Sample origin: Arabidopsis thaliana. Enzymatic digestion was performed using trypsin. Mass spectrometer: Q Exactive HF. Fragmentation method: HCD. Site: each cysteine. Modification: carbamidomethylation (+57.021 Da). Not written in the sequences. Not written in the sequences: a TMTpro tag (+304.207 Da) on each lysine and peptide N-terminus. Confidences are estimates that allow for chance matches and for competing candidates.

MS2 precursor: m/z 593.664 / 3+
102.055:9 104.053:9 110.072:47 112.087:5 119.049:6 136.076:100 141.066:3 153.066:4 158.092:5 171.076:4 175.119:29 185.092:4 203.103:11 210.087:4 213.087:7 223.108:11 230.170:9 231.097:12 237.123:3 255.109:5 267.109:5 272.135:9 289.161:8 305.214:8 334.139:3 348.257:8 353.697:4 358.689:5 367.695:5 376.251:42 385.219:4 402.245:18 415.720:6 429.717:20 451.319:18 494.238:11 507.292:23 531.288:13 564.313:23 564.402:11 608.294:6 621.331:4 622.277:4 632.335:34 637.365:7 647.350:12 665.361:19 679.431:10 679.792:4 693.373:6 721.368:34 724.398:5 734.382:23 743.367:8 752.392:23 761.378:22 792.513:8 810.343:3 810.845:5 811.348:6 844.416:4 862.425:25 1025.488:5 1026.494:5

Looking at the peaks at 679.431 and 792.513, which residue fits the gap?
Spacing 113.082 -> leucine or isoleucine (L/I), residue mass 113.084.

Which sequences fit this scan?
ASEEHELDLK (firm)

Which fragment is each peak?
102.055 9 immonium E
104.053 9 unknown
110.072 47 immonium H
112.087 5 unknown
119.049 6 unknown
136.076 100 unknown
141.066 3 unknown
153.066 4 unknown
158.092 5 unknown
171.076 4 unknown
175.119 29 unknown
185.092 4 unknown
203.103 11 unknown
210.087 4 unknown
213.087 7 unknown
223.108 11 unknown
230.170 9 unknown
231.097 12 unknown
237.123 3 unknown
255.109 5 unknown
267.109 5 unknown
272.135 9 unknown
289.161 8 unknown
305.214 8 intact tag
334.139 3 unknown
348.257 8 a1
353.697 4 unknown
358.689 5 unknown
367.695 5 unknown
376.251 42 b1
385.219 4 unknown
402.245 18 unknown
415.720 6 unknown
429.717 20 b5^2+
451.319 18 y1
494.238 11 b6^2+
507.292 23 unknown
531.288 13 unknown
564.313 23 unknown
564.402 11 y2
608.294 6 b8^2+
621.331 4 unknown
622.277 4 unknown
632.335 34 unknown
637.365 7 unknown
647.350 12 unknown
665.361 19 unknown
679.431 10 y3
679.792 4 unknown
693.373 6 a4
721.368 34 b4
724.398 5 unknown
734.382 23 unknown
743.367 8 unknown
752.392 23 unknown
761.378 22 unknown
792.513 8 y4
810.343 3 unknown
810.845 5 unknown
811.348 6 unknown
844.416 4 unknown
862.425 25 unknown
1025.488 5 unknown
1026.494 5 unknown